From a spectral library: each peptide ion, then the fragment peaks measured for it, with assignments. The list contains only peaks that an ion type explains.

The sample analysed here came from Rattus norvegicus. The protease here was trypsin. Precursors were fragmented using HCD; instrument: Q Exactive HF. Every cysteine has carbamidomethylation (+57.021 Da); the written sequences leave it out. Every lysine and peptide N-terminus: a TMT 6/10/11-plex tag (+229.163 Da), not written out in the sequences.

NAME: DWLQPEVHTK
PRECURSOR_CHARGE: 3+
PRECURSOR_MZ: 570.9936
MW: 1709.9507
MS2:
101.07, 33 immonium Q | 110.07, 93 immonium H | 227.10, 31 PE internal | 230.17, 67 cleaved tag |
298.69, 21 y(3)-H2O++ | 307.70, 31 y(3)++ | 376.28, 100 y(1) | 477.32, 88 y(2) |
525.79, 16 y(7)-NH3++ | 531.28, 28 b(2) | 614.38, 56 y(3) | 644.36, 59 b(3) |
772.42, 92 b(4) | 939.55, 20 y(6) | 998.51, 31 b(6)
Probability: 0.99

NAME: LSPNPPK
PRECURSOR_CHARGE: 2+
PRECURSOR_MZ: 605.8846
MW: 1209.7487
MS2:
230.17, 100 cleaved tag | 343.25, 23 b(1) | 376.28, 34 y(1) | 430.29, 26 b(2) |
473.33, 27 y(2) | 570.38, 33 y(3) | 597.36, 10 precursor-NH3++ | 641.38, 13 b(4) |
781.48, 17 y(5) | 817.49, 11 b(6)-H2O | 868.51, 12 y(6)
Probability: 0.99

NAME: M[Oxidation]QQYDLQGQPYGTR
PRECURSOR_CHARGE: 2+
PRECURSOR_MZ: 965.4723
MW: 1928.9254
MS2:
175.12, 6 y(1) | 230.17, 7 cleaved tag | 333.19, 2 y(3) | 377.20, 3 b(1) |
441.27, 2 b(2)-CH4SO | 569.33, 2 b(3)-CH4SO | 576.28, 5 y(5)-NH3 | 593.30, 9 y(5) |
633.32, 2 b(3) | 778.38, 4 y(7) | 847.42, 11 b(5)-CH4SO | 906.44, 3 y(8) |
911.42, 6 b(5) | 933.47, 100 precursor-CH4SO++ | 956.95, 2 precursor-NH3++ | 1019.53, 14 y(9) |
1088.55, 3 b(7)-CH4SO | 1134.55, 2 y(10) | 1297.61, 2 y(11) | 1337.63, 4 b(9) |
1553.74, 3 y(13)
Probability: 0.99